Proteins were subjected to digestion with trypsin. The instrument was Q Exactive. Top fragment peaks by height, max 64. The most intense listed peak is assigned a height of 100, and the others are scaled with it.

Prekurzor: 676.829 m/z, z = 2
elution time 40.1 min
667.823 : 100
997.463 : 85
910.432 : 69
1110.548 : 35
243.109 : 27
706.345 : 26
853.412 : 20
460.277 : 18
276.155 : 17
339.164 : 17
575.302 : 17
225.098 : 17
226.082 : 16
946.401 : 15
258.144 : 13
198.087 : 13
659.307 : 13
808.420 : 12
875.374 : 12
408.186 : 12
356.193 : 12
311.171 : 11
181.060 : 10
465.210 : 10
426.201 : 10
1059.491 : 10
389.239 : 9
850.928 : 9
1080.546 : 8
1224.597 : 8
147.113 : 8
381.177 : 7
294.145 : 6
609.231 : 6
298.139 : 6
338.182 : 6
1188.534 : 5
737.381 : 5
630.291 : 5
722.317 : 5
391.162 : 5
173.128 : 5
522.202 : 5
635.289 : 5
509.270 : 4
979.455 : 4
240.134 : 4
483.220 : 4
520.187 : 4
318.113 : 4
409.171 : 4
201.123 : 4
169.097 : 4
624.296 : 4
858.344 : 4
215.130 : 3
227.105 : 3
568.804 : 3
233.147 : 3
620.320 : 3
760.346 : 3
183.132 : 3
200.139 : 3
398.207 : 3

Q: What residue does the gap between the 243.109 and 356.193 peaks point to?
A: Spacing 113.084 -> leucine or isoleucine (L/I), residue mass 113.084.

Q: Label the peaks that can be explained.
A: 147.113 y1 +K | 276.155 y2 +E | 389.239 y3 +I | 460.277 y4 +A | 575.302 y5 +D | 706.345 y6 +M | 853.412 y7 +F | 910.432 y8 +G | 997.463 y9 +S | 1110.548 y10 +L | 1224.597 y11 +N | 243.109 b2 +QN | 356.193 b3 +L | 258.144 y2-H2O | 979.455 y9-H2O | 225.098 b2-H2O | 226.082 b2-NH3 | 338.182 b3-H2O | 339.164 b3-NH3 | 426.201 b4-NH3 | 483.220 b5-NH3 | 630.291 b6-NH3 | 760.346 b7-H2O | 875.374 b8-H2O | 946.401 b9-H2O | 1059.491 b10-H2O | 1188.534 b11-H2O | 667.823 precursor-H2O(2+) | 173.128 int. LS-CO | 201.123 int. LS | 318.113 int. MDA

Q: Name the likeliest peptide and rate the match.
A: QNLSGFMDAIEK
ID confidence: 0.99

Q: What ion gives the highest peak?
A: It is precursor-H2O(2+) at m/z 667.823: the whole peptide after loss of water.

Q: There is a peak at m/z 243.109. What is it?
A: m/z 243.109: b2, the first 2 residues (QN), charge 1+.

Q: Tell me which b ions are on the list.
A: b2 and b3.

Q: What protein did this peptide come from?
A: (thale cress) hypothetical protein (AT9943_LOCUS11890, A0A7G2ESJ9), residues 356 to 367 (other genes whose proteins hold it: 4).